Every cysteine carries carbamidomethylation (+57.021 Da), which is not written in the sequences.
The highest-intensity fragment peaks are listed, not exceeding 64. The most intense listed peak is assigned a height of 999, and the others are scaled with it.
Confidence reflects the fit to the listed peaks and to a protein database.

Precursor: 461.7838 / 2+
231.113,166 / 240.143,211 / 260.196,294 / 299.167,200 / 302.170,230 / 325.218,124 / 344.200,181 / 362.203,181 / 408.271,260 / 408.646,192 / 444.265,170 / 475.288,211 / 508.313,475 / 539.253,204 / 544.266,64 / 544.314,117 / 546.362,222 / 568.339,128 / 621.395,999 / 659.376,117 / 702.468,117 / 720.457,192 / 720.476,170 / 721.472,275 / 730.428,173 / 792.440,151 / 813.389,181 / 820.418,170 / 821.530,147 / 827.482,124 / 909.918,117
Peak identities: y2 (260.196); y4 (508.313); y5 (621.395); y6 (720.457); b3 (302.170); internal LTF (362.203); internal LTFI (475.288)
First choice: TTVLTFIK
P(correct): 98%
Also possible: -
PTMs: none
Chemical formula: C44H75N9O12
Monoisotopic mass: 921.5535 Da
Backbone bonds with an ion: 4 of 7
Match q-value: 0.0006
Observed mass: 921.553 Da

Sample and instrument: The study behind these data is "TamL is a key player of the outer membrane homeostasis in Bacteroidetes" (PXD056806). The sample derives from Flavobacterium johnsoniae. Digested with trypsin. The instrument used was timsTOF Pro.